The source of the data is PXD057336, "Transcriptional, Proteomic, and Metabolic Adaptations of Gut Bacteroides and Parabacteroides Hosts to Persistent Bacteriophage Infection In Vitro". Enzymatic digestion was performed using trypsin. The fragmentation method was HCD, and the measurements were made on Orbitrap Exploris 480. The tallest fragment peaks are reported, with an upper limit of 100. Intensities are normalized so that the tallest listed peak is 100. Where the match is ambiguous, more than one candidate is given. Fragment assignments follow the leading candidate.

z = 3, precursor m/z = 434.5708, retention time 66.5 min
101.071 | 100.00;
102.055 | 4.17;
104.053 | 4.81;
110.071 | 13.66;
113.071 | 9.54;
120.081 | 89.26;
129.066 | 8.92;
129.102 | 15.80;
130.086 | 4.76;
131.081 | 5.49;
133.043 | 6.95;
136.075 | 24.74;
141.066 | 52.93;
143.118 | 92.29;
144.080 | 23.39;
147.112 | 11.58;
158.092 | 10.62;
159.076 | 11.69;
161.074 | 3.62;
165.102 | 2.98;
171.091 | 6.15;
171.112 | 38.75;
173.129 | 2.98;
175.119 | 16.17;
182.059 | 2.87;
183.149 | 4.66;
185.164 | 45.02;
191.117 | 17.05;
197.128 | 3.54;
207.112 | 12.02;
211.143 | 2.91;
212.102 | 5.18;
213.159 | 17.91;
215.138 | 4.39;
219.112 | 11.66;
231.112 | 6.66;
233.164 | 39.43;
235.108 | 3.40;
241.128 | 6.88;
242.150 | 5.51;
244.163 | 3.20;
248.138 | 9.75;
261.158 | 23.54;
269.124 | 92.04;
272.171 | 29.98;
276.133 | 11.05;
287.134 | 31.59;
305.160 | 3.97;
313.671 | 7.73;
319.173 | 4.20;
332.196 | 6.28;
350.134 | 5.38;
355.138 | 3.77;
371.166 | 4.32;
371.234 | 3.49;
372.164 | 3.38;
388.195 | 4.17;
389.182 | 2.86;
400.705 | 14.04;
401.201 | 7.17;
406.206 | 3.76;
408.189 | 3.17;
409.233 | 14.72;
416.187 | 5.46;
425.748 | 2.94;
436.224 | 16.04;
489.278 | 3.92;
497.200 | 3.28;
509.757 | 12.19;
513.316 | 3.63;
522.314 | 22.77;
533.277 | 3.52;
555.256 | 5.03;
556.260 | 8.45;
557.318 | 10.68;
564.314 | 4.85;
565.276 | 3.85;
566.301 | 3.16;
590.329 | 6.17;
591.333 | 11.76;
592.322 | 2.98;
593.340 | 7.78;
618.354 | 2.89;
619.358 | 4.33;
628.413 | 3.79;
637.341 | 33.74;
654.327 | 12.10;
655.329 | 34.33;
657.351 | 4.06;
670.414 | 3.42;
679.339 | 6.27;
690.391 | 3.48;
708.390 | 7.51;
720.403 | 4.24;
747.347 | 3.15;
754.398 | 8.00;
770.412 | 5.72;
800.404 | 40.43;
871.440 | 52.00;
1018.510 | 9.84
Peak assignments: 175.119 is y1 +R | 272.171 is y2 +P | 409.233 is y3 +H | 522.314 is y4 +I | 637.341 is y5 +D | 319.173 is y5²⁺ | 800.404 is y6 +Y | 400.705 is y6²⁺ | 871.440 is y7 +A | 436.224 is y7²⁺ | 1018.510 is y8 +F | 509.757 is y8²⁺ | 566.301 is y9²⁺ +L | 171.112 is b2 +AV | 158.092 is y1-NH3 | 143.118 is a2 | 332.196 is LFA internal | 350.134 is AYD internal | 497.200 is FAYD internal | 110.071 is imm. H | 120.081 is imm. F | 136.075 is imm. Y
Proposed sequence: AVLFAYDIHPR - 0.99
Formula: C62H92N16O15
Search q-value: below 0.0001
Observed mass: 1300.691 Da
Order taken from the database: A1-V2